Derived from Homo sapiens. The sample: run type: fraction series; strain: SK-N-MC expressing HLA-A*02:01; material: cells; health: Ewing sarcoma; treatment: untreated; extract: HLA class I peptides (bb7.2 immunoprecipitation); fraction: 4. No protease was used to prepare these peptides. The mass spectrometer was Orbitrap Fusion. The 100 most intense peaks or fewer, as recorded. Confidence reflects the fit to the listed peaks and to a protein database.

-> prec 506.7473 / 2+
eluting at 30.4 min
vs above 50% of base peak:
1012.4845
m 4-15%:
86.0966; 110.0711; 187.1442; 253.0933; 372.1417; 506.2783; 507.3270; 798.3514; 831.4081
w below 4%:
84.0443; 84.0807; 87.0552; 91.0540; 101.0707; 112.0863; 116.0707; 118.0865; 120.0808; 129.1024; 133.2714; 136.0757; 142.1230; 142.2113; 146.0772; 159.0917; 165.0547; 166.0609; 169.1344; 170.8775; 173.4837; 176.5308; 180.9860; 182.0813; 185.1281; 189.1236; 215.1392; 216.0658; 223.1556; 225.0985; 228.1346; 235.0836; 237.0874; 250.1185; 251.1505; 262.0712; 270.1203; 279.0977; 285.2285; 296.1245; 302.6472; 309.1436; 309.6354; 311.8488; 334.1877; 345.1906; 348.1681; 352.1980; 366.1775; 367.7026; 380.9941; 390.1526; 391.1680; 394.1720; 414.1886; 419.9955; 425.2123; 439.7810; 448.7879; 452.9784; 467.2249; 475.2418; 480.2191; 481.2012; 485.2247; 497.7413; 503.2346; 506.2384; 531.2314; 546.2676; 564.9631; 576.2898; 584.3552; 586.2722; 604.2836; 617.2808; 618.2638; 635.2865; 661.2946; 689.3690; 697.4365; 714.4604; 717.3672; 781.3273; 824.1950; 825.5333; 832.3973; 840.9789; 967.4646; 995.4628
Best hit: TIHDHINY
Probability: 0.99
Monoisotopic mass: 1011.4774 Da | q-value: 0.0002 | Source protein: Leucine-rich repeat-containing protein 4 (LRRC4, Q9HBW1) | Taxon: Homo sapiens
Explained peaks: y1 182.0813, y2 296.1245, y4 546.2676, y5 661.2946, y6 798.3514, b2 215.1392, b3 352.1980, b4 467.2249, b5 604.2836, b5 2+ 302.6472, b6 717.3672, b7 831.4081, y2-NH3 279.0977, y6-NH3 781.3273, y6-NH3 2+ 391.1680, b3-H2O 334.1877, b5-H2O 586.2722, a2 187.1442, a5 576.2898, a6 689.3690, precursor-H2O 2+ 497.7413, precursor 1012.4845, internal IHD 366.1775, internal HDH 390.1526, internal DHIN 480.2191, internal IHDH 503.2346, L/I immonium 86.0966, N immonium 87.0552, H immonium 110.0711, Y immonium 136.0757